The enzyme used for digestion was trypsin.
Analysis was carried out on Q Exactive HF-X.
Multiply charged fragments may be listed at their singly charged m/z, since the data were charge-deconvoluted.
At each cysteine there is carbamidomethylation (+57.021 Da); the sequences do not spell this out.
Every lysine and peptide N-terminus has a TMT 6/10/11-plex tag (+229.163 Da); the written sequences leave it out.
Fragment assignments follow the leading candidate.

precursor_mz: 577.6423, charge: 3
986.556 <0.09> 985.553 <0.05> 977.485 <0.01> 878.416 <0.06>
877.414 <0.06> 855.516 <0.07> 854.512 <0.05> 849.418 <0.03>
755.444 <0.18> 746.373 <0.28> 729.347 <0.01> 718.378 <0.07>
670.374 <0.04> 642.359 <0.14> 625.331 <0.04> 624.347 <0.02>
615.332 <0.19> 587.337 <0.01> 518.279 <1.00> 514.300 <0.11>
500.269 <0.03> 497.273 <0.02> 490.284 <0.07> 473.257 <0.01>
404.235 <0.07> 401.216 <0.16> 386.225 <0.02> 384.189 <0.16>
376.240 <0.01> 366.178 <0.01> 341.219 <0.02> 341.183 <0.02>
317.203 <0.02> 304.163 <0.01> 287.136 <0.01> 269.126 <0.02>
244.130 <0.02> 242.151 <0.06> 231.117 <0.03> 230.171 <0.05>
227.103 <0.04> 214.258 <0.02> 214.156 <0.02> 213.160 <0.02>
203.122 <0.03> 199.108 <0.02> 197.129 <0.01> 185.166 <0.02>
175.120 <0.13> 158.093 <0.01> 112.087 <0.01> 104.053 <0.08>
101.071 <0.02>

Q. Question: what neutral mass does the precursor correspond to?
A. 1729.905 Da. Working: subtract the proton mass 1.00728 from the m/z, then multiply by 3.

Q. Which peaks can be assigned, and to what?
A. 518.279 b3; 746.373 b5; 615.332 b4; 755.444 y6; 384.189 y3-NH3; 401.216 y3; 642.359 y5; 175.120 y1; 514.300 y4; 104.053 M immonium; 490.284 a3; 718.378 a5; 404.235 b2; 878.416 b6 isotope; 877.414 b6; 242.151 int. LQ; 985.553 y8; 854.512 y7; 230.171 whole tag; 227.103 int. PE; 625.331 y5-NH3; 231.117 int. MV; 849.418 a6; 500.269 b3-H2O; 203.122 int. MV-CO; 497.273 y4-NH3; 317.203 b1; 624.347 y5-H2O; 341.219 int. VLQ; 185.166 int. VL-CO; 101.071 Q immonium; 199.108 int. PE-CO; 214.156 int. LQ-CO; 386.225 b2-H2O; 213.160 int. VL; 729.347 b5-NH3; 158.093 y1-NH3; 587.337 a4; 287.136 y2-NH3; 112.087 R-NH3 immonium; 304.163 y2; 376.240 a2

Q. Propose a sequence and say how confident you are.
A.
* SSNPMMVLQLPER (secure)

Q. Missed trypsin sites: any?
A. Zero.

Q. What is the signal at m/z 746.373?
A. The peak at m/z 746.373 is b5: the first 5 residues (SSNPM), charge 1+.

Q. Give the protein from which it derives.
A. mRNA export factor RAE1 (RAE1, P78406), residues 160 to 172.